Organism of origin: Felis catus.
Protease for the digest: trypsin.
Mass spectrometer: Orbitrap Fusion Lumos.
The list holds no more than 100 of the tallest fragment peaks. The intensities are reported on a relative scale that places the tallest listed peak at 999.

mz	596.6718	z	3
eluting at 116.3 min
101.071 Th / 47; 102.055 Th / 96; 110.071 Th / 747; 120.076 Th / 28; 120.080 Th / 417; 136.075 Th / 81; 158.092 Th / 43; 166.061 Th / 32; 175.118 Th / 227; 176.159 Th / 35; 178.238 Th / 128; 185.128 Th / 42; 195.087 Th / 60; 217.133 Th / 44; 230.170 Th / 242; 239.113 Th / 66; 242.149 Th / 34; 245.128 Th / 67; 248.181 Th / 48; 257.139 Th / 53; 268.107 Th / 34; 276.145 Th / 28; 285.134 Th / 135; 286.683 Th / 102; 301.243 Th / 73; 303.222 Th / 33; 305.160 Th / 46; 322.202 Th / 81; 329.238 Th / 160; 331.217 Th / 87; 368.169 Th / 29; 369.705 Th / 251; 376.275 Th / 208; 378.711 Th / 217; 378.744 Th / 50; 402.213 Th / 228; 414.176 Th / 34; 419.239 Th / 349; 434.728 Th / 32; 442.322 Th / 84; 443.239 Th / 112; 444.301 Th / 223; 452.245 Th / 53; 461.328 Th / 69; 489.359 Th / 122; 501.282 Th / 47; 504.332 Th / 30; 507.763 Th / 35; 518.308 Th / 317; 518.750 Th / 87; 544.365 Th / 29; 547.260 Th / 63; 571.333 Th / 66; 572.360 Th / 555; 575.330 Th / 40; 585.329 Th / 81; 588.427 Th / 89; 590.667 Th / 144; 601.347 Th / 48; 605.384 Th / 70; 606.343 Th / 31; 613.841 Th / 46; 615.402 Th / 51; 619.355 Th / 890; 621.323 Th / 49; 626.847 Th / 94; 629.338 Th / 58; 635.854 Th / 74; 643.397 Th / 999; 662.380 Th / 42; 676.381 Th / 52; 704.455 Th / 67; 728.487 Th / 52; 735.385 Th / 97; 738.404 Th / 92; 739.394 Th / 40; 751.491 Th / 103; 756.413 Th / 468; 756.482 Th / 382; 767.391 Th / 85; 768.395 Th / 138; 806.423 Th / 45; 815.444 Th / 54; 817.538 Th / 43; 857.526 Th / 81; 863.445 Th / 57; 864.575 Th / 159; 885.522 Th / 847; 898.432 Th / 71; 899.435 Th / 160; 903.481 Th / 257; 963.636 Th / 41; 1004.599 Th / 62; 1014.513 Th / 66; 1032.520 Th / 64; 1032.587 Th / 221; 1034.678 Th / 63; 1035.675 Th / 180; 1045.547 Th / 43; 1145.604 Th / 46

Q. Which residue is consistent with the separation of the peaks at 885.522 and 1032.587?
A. Gap 147.065: phenylalanine (F), residue mass 147.068.

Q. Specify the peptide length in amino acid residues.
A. Its length is 13 residues.

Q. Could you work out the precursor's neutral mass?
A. That works out to 1786.994 Da: (m/z − 1.00728) × 3.

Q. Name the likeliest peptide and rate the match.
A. (tmt)-TLQALEFHTVPFR [99%]

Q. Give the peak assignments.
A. 643.397 -> b4, 619.355 -> y5, 885.522 -> b6, 110.071 -> imm(H), 572.360 -> b3, 756.413 -> y6, 120.080 -> imm(F), 756.482 -> b5, 419.239 -> y3, 518.308 -> y4, 903.481 -> y7, 369.705 -> y6-H2O++, 230.170 -> whole tag, 402.213 -> y3-NH3, 175.118 -> y1, 444.301 -> b2, 1032.587 -> b7, 378.711 -> y6++, 590.667 -> precursor-H2O+++, 285.134 -> internal FH, 443.239 -> y7-H2O++, 102.055 -> imm(E), 626.847 -> b9-H2O++, 738.404 -> y6-H2O, 331.217 -> b1, 585.329 -> b8++, 857.526 -> a6, 635.854 -> b9++, 245.128 -> internal PF, 239.113 -> internal HT, 1014.513 -> y8-H2O, 1032.520 -> y8, 1004.599 -> a7, 257.139 -> internal FH-CO, 452.245 -> y7++, 728.487 -> a5, 676.381 -> b10-H2O++, 615.402 -> a4, 601.347 -> y5-H2O, 501.282 -> y4-NH3, 101.071 -> imm(Q), 305.160 -> y2-NH3, 1145.604 -> y9, 217.133 -> internal PF-CO, 158.092 -> y1-NH3, 185.128 -> internal AL, 739.394 -> y6-NH3, 507.763 -> y8-H2O++, 242.149 -> internal LQ, 414.176 -> internal EFH, 303.222 -> a1, 544.365 -> a3